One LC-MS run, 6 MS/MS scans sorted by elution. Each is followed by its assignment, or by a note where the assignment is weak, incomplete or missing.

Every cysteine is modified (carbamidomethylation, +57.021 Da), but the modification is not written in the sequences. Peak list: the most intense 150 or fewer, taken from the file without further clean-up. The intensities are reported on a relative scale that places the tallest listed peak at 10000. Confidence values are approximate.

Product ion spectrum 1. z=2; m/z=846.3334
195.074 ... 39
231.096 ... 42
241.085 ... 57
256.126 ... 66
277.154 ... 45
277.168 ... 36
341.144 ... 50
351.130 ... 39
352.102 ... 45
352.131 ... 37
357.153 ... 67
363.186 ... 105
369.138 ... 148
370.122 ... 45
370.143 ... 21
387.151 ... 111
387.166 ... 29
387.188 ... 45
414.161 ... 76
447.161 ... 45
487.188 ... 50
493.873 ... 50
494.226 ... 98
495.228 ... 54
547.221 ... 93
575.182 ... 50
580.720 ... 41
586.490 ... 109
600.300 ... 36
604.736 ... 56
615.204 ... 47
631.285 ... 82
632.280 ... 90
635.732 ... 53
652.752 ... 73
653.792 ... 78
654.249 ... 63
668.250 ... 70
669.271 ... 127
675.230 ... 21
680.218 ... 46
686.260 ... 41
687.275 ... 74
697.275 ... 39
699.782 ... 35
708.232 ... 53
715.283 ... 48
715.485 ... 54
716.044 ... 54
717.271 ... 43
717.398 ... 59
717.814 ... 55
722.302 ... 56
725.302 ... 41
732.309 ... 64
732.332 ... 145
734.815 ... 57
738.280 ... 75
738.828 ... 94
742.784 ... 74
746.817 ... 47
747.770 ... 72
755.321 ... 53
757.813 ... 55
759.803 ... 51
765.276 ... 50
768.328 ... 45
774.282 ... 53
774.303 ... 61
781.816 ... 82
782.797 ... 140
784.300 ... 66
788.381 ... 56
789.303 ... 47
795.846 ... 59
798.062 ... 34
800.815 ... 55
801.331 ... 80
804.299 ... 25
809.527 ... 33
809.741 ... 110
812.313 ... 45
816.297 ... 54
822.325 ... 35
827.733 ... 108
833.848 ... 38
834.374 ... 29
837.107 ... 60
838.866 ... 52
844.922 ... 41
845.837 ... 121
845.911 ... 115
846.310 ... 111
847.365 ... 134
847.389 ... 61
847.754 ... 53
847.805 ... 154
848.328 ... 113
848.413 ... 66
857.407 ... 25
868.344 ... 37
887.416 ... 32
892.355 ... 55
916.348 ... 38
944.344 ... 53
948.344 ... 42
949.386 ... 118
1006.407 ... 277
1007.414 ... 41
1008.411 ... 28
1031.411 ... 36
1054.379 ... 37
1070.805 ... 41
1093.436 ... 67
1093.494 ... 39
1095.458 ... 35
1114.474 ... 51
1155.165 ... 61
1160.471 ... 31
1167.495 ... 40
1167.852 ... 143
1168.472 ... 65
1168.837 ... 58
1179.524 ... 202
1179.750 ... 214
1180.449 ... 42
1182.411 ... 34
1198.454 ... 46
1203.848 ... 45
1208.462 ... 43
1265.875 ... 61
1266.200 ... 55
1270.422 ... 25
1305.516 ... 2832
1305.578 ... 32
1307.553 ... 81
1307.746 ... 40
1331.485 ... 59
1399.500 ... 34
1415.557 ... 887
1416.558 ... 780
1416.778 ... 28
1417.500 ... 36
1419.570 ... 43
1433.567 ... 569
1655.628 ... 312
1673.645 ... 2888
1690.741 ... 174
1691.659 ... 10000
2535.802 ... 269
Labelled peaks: 363.186 y3 +SEK, 494.226 y4 +M, 631.285 y5 +H, 732.332 y6 +T, 892.355 y7 +C, 949.386 y8 +G, 1006.407 y9 +G, 1093.436 y10 +S, 547.221 y10(2+), 1208.462 y11 +D, 604.736 y11(2+), 1305.516 y12 +P, 1433.567 y13 +Q, 781.816 y14(2+) +E, 387.151 b3 +EEQ, 686.260 b6 +PDS, 1415.557 y13-H2O, 369.138 b3-H2O, 370.122 b3-NH3, 668.250 b6-H2O, 231.096 a2, 1691.659 prec, 341.144 internal-QPD, 414.161 internal-PDSGG, 370.143 b3-H2O isotope, 495.228 y4 isotope, 1007.414 y9 isotope, 1008.411 y9 2nd isotope, 1416.558 y13-H2O isotope
Possible identities:
- EEQPDSGGCTHMSEK (confidence 0.90)
Error: -2.4 ppm | Observed mass: 1690.652 Da

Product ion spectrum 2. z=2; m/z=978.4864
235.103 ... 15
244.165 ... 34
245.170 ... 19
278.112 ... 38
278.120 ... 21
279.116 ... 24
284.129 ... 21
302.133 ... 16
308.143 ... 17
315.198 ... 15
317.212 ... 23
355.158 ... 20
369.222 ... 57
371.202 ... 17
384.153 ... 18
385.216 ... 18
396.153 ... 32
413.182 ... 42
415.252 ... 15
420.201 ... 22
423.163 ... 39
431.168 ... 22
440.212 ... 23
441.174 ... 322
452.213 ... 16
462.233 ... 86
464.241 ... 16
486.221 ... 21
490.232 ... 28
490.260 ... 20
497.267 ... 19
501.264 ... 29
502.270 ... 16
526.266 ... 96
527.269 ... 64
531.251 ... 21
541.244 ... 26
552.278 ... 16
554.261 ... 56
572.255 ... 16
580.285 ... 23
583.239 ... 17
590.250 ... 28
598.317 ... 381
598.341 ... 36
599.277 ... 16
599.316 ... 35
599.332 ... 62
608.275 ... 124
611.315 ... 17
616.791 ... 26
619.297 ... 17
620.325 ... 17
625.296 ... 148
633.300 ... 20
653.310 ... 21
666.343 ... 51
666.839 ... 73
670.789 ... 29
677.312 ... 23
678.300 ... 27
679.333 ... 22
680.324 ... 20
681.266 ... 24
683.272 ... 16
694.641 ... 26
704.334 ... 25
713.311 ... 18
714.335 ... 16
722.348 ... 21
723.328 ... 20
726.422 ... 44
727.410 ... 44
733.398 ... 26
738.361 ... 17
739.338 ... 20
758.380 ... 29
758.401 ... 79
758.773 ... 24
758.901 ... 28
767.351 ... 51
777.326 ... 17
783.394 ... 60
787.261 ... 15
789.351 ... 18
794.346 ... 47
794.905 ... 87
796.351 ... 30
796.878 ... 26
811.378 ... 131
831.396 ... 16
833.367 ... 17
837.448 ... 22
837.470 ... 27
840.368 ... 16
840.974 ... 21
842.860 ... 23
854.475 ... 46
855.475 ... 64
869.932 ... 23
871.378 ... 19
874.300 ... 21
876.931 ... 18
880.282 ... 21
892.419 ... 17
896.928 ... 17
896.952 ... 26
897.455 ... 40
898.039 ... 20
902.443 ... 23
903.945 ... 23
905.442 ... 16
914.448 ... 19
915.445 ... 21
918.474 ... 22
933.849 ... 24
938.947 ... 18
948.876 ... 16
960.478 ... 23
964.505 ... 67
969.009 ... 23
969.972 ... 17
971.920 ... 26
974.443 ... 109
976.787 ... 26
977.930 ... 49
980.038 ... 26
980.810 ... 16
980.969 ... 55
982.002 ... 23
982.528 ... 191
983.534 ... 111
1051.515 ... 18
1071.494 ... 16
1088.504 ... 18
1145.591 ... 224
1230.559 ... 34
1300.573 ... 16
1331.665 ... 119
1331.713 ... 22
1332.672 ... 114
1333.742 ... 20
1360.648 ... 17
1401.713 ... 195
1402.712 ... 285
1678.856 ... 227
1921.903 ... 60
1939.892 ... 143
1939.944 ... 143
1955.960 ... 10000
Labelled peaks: 244.165 y2 +PK, 315.198 y3 +A, 501.264 y5 +GE, 598.317 y6 +P, 726.422 y7 +K, 854.475 y8 +Q, 982.528 y9 +Q, 1145.591 y10 +Y, 1331.665 y11 +W, 666.343 y11(2+), 1402.712 y12 +A, 758.401 y13(2+) +L, 1678.856 y14 +Y, 896.952 y15(2+) +N, 278.112 b2 +YN, 441.174 b3 +Y, 554.261 b4 +L, 625.296 b5 +A, 811.378 b6 +W, 974.443 b7 +Y, 1230.559 b9 +QQ, 905.442 b15(2+), 837.448 y8-NH3, 964.505 y9-H2O, 423.163 b3-H2O, 608.275 b5-NH3, 794.346 b6-NH3, 896.928 b15-NH3(2+), 413.182 a3, 526.266 a4, 969.972 prec-NH3(2+), 1955.960 prec, 502.270 y5 isotope, 527.269 a4 isotope, 599.316 y6 isotope, 666.839 y11(2+) isotope, 758.901 y13(2+) isotope, 897.455 y15(2+) isotope, 983.534 y9 isotope, 1332.672 y11 isotope
Possible identities:
- YNYLAWYQQKPGEAPK (confidence 0.90)
Error: +0.3 ppm | Observed mass: 1954.958 Da

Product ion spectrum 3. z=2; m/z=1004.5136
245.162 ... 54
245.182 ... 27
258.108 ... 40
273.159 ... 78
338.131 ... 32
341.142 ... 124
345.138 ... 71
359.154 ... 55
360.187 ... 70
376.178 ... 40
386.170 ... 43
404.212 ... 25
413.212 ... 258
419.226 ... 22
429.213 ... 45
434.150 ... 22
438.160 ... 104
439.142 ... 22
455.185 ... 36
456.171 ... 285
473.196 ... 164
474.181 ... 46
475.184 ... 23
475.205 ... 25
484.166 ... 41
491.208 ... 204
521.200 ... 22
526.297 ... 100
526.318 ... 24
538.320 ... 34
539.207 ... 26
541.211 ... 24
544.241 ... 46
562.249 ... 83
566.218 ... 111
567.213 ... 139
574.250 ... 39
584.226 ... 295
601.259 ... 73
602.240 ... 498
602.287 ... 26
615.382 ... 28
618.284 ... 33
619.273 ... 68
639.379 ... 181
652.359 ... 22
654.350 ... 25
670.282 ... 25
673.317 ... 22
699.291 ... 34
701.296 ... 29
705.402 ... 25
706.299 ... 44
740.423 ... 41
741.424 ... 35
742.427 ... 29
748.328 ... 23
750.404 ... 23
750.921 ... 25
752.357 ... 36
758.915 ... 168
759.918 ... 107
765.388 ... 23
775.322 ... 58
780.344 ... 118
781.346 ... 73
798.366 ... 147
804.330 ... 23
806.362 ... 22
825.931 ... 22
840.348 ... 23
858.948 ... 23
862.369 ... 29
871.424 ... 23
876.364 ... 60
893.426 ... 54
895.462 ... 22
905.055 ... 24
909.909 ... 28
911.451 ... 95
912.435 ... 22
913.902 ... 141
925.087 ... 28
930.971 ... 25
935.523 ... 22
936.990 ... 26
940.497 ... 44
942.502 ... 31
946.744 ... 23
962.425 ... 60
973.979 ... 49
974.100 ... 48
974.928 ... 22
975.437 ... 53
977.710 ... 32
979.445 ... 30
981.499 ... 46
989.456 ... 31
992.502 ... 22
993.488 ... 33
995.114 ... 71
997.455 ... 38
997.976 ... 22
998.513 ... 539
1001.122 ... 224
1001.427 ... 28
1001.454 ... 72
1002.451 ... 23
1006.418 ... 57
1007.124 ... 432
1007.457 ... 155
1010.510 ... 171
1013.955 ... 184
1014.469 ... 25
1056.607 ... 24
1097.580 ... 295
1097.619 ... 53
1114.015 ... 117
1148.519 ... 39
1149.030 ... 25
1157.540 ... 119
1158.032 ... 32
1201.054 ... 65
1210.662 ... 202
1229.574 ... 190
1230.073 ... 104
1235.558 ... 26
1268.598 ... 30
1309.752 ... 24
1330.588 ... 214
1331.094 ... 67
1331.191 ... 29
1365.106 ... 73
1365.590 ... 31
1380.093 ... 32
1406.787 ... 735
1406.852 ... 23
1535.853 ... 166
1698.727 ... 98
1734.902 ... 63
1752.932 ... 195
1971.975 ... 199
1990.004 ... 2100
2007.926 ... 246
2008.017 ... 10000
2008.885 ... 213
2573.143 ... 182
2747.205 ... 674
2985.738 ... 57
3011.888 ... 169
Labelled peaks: 413.212 y3 +HEK, 526.297 y4 +I, 639.379 y5 +I, 740.423 y6 +T, 998.513 y8 +EE, 1097.580 y9 +V, 1210.662 y10 +L, 1406.787 y12 +PV, 258.108 b2 +EQ, 359.154 b3 +T, 474.181 b4 +D, 602.240 b5 +Q, 699.291 b6 +P, 798.366 b7 +V, 911.451 b8 +L, 1010.510 b9 +V, 1268.598 b11 +EE, 758.915 y13-H2O(2+), 341.142 b3-H2O, 456.171 b4-H2O, 584.226 b5-H2O, 780.344 b7-H2O, 893.426 b8-H2O, 992.502 b9-H2O, 993.488 b9-NH3, 2008.017 prec, 475.184 b4 isotope, 741.424 y6 isotope, 742.427 y6 2nd isotope, 781.346 b7-H2O isotope
Possible identities:
- EQTDQPVLVEETIIHEK (confidence 0.90)
Error: -1.7 ppm | Observed mass: 2007.013 Da

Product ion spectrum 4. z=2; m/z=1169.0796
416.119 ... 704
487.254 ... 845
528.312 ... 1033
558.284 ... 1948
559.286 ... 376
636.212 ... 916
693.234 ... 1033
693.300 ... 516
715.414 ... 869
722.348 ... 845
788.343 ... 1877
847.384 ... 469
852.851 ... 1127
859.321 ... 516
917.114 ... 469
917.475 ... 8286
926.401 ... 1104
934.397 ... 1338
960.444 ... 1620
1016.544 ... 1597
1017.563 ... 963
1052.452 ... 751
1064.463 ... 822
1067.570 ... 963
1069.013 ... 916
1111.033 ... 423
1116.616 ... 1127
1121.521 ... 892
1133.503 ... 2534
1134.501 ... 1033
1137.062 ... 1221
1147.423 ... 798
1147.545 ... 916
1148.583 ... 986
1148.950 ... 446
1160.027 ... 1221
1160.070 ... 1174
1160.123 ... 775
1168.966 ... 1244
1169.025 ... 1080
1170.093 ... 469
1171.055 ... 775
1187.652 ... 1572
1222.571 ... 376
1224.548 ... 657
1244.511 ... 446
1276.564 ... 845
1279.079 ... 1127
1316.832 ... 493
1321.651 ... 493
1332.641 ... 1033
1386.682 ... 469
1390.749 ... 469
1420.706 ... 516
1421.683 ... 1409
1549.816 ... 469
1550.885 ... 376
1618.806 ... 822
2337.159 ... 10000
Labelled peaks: 487.254 y5, 558.284 y6 +A, 917.475 y9 +PVY, 1016.544 y10 +V, 1549.816 y15, 788.343 b7, 1052.452 b9 +YT, 1222.571 b11 +VA, 1321.651 b12 +V, 1420.706 b13 +V, 934.397 b8-NH3, 1133.503 b10-H2O, 1160.070 prec-H2O(2+), 2337.159 prec, 559.286 y6 isotope, 1134.501 b10-H2O isotope
Possible identities:
- NLQSDTEYTVAVVPVYAPGEGK (confidence 0.90)
Error: -3.8 ppm | Observed mass: 2336.145 Da

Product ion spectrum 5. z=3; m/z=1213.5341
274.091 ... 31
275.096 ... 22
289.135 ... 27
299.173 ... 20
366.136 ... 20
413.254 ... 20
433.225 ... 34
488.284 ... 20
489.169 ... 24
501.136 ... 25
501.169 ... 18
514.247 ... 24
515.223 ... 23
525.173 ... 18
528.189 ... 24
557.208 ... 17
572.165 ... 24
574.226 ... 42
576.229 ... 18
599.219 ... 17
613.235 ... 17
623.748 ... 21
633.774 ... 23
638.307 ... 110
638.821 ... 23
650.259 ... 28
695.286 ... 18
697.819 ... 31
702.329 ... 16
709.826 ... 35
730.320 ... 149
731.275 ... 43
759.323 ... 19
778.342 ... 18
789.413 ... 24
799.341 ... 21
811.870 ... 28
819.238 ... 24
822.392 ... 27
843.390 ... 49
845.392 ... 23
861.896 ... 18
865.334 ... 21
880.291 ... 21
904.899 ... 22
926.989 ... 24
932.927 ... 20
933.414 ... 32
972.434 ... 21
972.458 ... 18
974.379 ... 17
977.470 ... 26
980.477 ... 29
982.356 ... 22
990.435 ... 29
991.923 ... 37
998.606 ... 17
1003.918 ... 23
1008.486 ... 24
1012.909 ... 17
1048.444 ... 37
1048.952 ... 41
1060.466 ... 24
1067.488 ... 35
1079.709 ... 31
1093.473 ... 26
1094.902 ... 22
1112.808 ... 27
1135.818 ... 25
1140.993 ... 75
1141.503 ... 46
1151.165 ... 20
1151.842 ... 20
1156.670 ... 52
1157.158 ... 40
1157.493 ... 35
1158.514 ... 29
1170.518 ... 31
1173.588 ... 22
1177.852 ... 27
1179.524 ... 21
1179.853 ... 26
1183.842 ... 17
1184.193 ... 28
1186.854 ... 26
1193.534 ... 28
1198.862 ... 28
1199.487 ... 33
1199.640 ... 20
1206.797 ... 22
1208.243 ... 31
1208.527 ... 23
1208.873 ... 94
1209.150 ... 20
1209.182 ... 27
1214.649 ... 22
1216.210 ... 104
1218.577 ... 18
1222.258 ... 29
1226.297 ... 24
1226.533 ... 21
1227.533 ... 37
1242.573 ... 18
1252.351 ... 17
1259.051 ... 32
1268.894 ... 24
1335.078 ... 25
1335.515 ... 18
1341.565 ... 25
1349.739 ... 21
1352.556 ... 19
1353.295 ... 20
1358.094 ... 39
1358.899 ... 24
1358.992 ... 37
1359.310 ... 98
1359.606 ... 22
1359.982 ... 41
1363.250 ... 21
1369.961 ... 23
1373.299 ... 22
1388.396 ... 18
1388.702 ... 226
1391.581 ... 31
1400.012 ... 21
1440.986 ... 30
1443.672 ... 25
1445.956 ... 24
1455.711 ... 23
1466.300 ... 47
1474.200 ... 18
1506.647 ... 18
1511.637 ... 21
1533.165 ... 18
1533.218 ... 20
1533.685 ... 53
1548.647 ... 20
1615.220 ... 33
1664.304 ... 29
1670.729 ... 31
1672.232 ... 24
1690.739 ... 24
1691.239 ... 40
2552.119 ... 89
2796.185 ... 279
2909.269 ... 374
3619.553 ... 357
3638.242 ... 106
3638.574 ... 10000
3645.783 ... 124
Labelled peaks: 778.342 y6, 638.307 y10(2+), 1388.702 y11 +I, 932.927 y16(2+), 990.435 y17(2+) +D, 1140.993 y19(2+) +WD, 2552.119 y22 +TGL, 2796.185 y24 +ED, 2909.269 y25 +I, 1533.165 y27(2+) +GV, 1670.729 y29(2+) +DC, 299.173 b3 +GLQ, 574.226 b5 +DC, 730.320 b7 +GV, 972.434 b9 +IE, 557.208 b5-NH3, 613.235 b6-H2O, 1170.518 b11-H2O, 1227.533 b12-H2O, 3638.574 prec, 1141.503 y19(2+) isotope
Possible identities:
- GLQDCGVIEDTGLWDDGSCGDIRPIMCEIDNK (confidence 0.60)
Observed mass: 3637.580 Da

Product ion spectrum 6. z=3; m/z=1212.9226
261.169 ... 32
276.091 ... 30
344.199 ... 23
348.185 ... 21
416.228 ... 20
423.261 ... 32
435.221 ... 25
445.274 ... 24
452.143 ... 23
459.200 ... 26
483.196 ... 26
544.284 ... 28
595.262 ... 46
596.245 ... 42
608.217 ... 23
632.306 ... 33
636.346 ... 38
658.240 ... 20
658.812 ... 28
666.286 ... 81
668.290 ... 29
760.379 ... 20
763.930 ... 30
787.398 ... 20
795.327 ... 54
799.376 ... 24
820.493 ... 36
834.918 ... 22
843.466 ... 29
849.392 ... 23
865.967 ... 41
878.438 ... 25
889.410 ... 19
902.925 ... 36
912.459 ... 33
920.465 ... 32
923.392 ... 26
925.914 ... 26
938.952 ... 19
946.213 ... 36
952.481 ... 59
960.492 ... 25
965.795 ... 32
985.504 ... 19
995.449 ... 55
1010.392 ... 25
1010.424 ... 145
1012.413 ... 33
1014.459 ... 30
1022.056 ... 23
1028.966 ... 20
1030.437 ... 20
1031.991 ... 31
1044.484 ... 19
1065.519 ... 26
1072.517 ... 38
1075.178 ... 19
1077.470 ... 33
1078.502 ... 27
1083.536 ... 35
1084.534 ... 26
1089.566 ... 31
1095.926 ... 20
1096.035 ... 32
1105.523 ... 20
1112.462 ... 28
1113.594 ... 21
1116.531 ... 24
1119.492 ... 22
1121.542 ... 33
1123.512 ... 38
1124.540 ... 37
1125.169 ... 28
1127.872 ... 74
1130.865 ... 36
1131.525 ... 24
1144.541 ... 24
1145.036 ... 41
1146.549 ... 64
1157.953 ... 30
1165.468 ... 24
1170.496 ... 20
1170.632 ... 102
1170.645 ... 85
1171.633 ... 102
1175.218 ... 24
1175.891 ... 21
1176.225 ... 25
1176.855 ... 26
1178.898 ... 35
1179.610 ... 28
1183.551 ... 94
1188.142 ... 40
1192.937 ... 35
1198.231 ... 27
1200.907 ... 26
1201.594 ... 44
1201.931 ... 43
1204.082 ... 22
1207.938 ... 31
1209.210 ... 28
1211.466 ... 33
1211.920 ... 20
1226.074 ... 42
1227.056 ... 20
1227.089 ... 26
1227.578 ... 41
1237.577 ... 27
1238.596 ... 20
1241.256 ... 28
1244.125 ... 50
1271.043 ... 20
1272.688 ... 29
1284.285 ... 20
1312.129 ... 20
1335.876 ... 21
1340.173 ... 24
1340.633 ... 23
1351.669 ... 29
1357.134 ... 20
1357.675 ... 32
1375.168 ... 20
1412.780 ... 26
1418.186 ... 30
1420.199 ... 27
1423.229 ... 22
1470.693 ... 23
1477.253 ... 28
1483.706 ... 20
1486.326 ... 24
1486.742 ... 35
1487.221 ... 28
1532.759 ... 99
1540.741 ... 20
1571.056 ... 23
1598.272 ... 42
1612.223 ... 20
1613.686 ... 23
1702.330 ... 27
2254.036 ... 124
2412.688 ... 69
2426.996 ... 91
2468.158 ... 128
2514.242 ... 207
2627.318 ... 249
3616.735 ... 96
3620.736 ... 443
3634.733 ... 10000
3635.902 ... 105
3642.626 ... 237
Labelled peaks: 348.185 y3 +SNK, 435.221 y4 +S, 595.262 y5 +C, 666.286 y6 +A, 795.327 y7 +E, 923.392 y8 +Q, 1010.424 y9 +S, 1123.512 y10 +I, 1418.186 y26(2+), 889.410 b9, 995.449 b19(2+), 1144.541 b22(2+) +AQV, 2514.242 b24 +LL, 2627.318 b25 +I, 1357.675 b26(2+) +S, 1477.253 b28-H2O(2+), 1145.036 b22(2+) isotope
Possible identities:
- ISGWGATESSEYGSVHLLDAQVLLISQEACSSNK (confidence 0.60)
Observed mass: 3635.746 Da

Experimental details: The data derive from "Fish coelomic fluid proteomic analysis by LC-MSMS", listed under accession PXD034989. The study characterises the proteome of rainbow trout coelomic fluid and looks for proteins that explain why salmonid eggs stay viable after ovulation. Coelomic fluid from three salmonid species was compared with ovarian fluid from non-salmonid fishes. Rainbow trout coelomic fluid was also fractionated by gel filtration and anion exchange, and the fractions that preserved egg viability were analysed. Proteolysis was carried out with trypsin. Data acquired on timsTOF Pro.